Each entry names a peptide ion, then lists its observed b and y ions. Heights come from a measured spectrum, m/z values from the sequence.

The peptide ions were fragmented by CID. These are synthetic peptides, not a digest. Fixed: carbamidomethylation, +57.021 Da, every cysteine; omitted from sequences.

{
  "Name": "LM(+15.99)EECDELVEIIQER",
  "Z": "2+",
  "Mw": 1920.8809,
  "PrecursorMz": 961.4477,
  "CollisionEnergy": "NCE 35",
  "mz": [304.162, 390.169, 432.220, 519.212, 545.304, 564.817, 622.330, 658.388, 679.243, 702.345, 787.431, 794.270, 831.388, 886.499, 904.906, 923.312, 999.583, 1036.396, 1128.626, 1135.465, 1243.653, 1264.507, 1377.591, 1403.683, 1490.675, 1532.726, 1618.734, 1661.769, 1747.776],
  "intensity": [4, 3, 37, 6, 45, 2, 2, 43, 7, 2, 100, 13, 6, 51, 15, 14, 18, 25, 13, 45, 20, 22, 46, 21, 30, 12, 4, 18, 11],
  "ion": ["y2", "b3", "y3", "b4", "y4", "y9++", "y10++", "y5", "b5", "y11++", "y6", "b6", "y13++", "y7", "y14++", "b7", "y8", "b8", "y9", "b9", "y10", "b10", "b11", "y11", "b12", "y12", "b13", "y13", "b14"]
}

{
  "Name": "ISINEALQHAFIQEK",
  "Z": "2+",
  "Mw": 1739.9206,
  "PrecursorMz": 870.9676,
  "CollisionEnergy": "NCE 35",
  "mz": [276.155, 404.214, 428.250, 500.764, 503.769, 517.298, 539.288, 557.293, 592.825, 612.822, 628.330, 657.346, 664.366, 669.364, 714.367, 733.394, 735.404, 741.414, 770.910, 797.915, 814.426, 1000.521, 1006.532, 1077.569, 1113.605, 1184.642, 1224.637, 1313.685, 1337.721, 1427.728, 1465.780, 1540.812, 1594.822],
  "intensity": [7, 16, 6, 3, 1, 37, 12, 7, 15, 6, 15, 3, 54, 7, 37, 5, 64, 9, 55, 27, 25, 61, 42, 50, 73, 78, 72, 16, 100, 17, 45, 2, 39],
  "ion": ["y2", "y3", "b4", "y8++", "b9++", "y4", "b10++", "b5", "y10++", "b11++", "b6", "y11++", "y5", "b12++", "y12++", "b13++", "y6", "b7", "y13++", "b14++", "y14++", "y8", "b9", "b10", "y9", "y10", "b11", "y11", "b12", "y12", "b13", "y13", "b14"]
}

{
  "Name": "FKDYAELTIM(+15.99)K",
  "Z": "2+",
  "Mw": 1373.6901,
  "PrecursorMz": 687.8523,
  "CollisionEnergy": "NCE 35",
  "mz": [276.171, 294.148, 311.186, 375.707, 391.198, 407.232, 411.225, 492.757, 508.280, 541.282, 550.271, 554.261, 614.800, 621.364, 625.298, 750.407, 754.341, 821.444, 867.425, 968.472, 984.507, 1081.556, 1099.534, 1227.629, 1228.592],
  "intensity": [22, 9, 1, 2, 16, 8, 2, 1, 21, 4, 1, 13, 17, 27, 16, 27, 12, 37, 25, 8, 33, 14, 100, 3, 11],
  "ion": ["b2", "y2", "y5++", "y6++", "b3", "y3", "y7++", "y8++", "y4", "b9++", "y9++", "b4", "b10++", "y5", "b5", "y6", "b6", "y7", "b7", "b8", "y8", "b9", "y9", "y10", "b10"]
}

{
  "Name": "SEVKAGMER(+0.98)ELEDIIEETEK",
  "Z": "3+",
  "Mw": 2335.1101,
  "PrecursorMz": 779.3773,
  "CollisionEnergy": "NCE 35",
  "mz": [258.145, 276.155, 316.150, 377.203, 416.697, 444.245, 488.745, 495.240, 506.246, 515.282, 553.267, 559.761, 572.304, 609.809, 616.303, 635.288, 674.330, 680.824, 703.344, 738.338, 748.372, 752.872, 794.880, 817.394, 832.387, 851.422, 861.456, 882.914, 911.425, 915.943, 946.943, 976.483, 980.464, 989.472, 1010.991, 1030.988, 1060.525, 1095.510, 1105.526, 1118.515, 1218.610, 1231.599, 1347.653, 1360.641],
  "intensity": [1, 3, 5, 19, 1, 4, 8, 6, 34, 2, 3, 12, 3, 8, 18, 67, 8, 30, 8, 31, 100, 11, 25, 3, 7, 46, 19, 2, 3, 19, 6, 43, 34, 5, 7, 13, 14, 20, 38, 12, 10, 3, 4, 2],
  "ion": ["b5++", "y2", "b3", "y3", "b8++", "b4", "y8++", "b9++", "y4", "b5", "y9++", "b10++", "b6", "y10++", "b11++", "y5", "y11++", "b12++", "b7", "b13++", "y6", "y12++", "b14++", "y13++", "b8", "b15++", "y7", "y14++", "y15++", "b16++", "y16++", "y8", "b17++", "b9", "y17++", "b18++", "y18++", "b19++", "y9", "b10", "y10", "b11", "y11", "b12"]
}

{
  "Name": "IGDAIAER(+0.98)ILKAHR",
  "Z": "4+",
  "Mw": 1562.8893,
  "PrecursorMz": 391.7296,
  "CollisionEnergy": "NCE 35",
  "mz": [171.113, 256.159, 286.140, 298.859, 312.178, 341.873, 357.177, 365.552, 369.243, 383.215, 403.247, 426.926, 447.785, 463.933, 465.269, 470.261, 484.276, 512.307, 541.298, 547.825, 604.367, 639.886, 670.341],
  "intensity": [2, 3, 4, 2, 7, 5, 29, 47, 16, 9, 3, 6, 17, 2, 13, 31, 76, 54, 5, 100, 9, 4, 1],
  "ion": ["b2", "y4++", "b3", "y7+++", "y2", "y8+++", "b4", "y9+++", "y6++", "y3", "y10+++", "y11+++", "y7++", "b13+++", "y12+++", "b5", "y13+++", "y8++", "b6", "y9++", "y10++", "y11++", "b7"]
}

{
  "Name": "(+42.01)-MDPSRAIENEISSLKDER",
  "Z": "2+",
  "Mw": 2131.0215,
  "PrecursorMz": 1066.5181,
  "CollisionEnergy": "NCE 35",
  "mz": [304.162, 834.432, 914.941, 922.479, 942.435, 947.516, 979.993, 1185.521, 1190.601, 1503.765, 1828.875],
  "intensity": [3, 1, 5, 100, 3, 2, 1, 2, 4, 2, 7],
  "ion": ["y2", "y7", "b16++", "y16++", "b8", "y8", "y17++", "b10", "y10", "y13", "b16"]
}

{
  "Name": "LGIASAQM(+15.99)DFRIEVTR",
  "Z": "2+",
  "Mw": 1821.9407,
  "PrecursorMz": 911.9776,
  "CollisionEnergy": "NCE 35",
  "mz": [355.234, 603.800, 617.362, 641.362, 660.342, 734.864, 774.398, 788.397, 824.922, 826.925, 903.424, 1035.558, 1050.492, 1206.594, 1310.652, 1319.678, 1648.836, 1652.842],
  "intensity": [3, 1, 100, 2, 1, 3, 70, 3, 3, 19, 16, 19, 9, 42, 14, 2, 43, 2],
  "ion": ["b4", "b11++", "y5", "b7", "b12++", "y12++", "b14++", "b8", "b15++", "y14++", "b9", "y8", "b10", "b11", "y10", "b12", "b15", "y14"]
}

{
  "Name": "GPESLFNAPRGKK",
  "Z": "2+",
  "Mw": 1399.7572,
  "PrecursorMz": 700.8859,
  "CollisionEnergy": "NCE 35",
  "mz": [275.208, 284.124, 332.229, 371.156, 459.269, 484.240, 488.330, 515.811, 535.275, 559.327, 563.786, 585.383, 623.849, 627.833, 631.309, 656.420, 672.375, 745.352, 770.463, 816.389, 913.441, 917.532, 1030.616, 1069.542, 1117.648, 1126.564, 1246.690, 1254.659],
  "intensity": [2, 14, 3, 8, 3, 11, 6, 9, 3, 43, 5, 67, 10, 63, 13, 72, 27, 5, 64, 15, 4, 100, 25, 11, 17, 8, 3, 44],
  "ion": ["y2", "b3", "y3", "b4", "y8++", "b5", "y4", "y9++", "b10++", "y10++", "b11++", "y5", "y11++", "b12++", "b6", "y6", "y12++", "b7", "y7", "b8", "b9", "y8", "y9", "b10", "y10", "b11", "y11", "b12"]
}